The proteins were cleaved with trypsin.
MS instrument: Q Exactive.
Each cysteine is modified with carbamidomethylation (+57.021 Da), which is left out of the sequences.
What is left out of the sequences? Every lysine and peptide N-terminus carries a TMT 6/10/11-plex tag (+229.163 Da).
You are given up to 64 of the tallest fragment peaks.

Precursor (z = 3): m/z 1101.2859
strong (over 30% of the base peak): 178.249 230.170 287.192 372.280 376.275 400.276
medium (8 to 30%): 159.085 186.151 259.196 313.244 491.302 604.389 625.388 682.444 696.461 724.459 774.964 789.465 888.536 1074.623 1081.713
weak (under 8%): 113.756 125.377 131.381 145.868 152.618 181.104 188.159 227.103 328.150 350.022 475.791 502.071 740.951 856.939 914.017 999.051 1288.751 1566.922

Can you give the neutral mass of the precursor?
From (m/z − 1.00728) × 3 we get 3300.836 Da.

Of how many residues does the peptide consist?
24 amino acid residues.

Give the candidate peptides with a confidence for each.
GLPQVKPETASVCSTTLWVGQLDK
Certainty: high, 99%

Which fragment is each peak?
[(230.170, "tag ion"), (376.275, "y1"), (287.192, "b1"), (372.280, "a2"), (400.276, "b2"), (789.465, "y5"), (625.388, "b4"), (1081.713, "b6"), (724.459, "b5"), (682.444, "internal PQVK"), (888.536, "y6"), (604.389, "y3"), (491.302, "y2"), (696.461, "a5"), (774.964, "b11-H2O(2+)"), (1074.623, "y7"), (259.196, "a1"), (1566.922, "b11"), (999.051, "b15-NH3(2+)"), (1288.751, "y9"), (328.150, "internal PET"), (227.103, "internal PE")]